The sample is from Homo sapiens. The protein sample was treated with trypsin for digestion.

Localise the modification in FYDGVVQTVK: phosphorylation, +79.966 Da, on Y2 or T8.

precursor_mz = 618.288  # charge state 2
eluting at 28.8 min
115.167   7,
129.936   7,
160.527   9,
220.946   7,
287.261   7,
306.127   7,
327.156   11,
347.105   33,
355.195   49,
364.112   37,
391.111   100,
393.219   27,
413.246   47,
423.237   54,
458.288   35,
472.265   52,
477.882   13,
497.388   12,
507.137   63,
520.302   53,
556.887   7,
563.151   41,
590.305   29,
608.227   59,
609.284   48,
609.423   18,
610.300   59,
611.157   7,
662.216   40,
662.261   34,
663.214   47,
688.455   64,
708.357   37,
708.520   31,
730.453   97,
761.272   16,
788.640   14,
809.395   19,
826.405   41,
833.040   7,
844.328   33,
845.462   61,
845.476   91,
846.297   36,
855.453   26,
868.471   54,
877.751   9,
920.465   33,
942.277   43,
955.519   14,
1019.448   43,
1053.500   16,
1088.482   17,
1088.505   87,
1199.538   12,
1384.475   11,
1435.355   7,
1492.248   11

The answer is Y2, corresponding to FY[+79.9663]DGVVQTVK. Putting the modification on Y2 matches b2 at 391.111, y7 at 730.453 and y8 at 845.476; putting it on T8 does not.

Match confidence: almost certain
Marked peaks: b2 (391.111), y7 (730.453), y8 (845.476), y9 (1088.505), y8^2+ (423.237), prec-18^2+ (609.284), b4 (563.151), b5 (662.216)